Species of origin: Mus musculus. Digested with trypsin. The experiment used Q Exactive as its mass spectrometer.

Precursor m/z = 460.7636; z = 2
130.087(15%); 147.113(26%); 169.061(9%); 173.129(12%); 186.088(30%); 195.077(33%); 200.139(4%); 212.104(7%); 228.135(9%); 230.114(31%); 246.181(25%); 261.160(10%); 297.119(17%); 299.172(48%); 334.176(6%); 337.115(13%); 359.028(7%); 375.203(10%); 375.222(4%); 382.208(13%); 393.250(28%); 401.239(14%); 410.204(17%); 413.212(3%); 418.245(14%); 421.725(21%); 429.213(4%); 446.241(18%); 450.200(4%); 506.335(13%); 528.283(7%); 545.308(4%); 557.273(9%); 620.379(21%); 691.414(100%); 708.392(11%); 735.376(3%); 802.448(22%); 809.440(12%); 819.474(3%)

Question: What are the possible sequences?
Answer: TQANLFVK, confident

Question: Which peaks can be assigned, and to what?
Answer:
- y1-17, 130.087
- y1, 147.113
- AN internal, 186.088
- NL-28 internal, 200.139
- b2-18, 212.104
- NL internal, 228.135
- b2, 230.114
- y2, 246.181
- LF internal, 261.160
- ANL internal, 299.172
- NLF internal, 375.203
- y3, 393.250
- ANLF internal, 446.241
- y4, 506.335
- b5, 528.283
- y5, 620.379
- y6, 691.414
- y7-17, 802.448
- y7, 819.474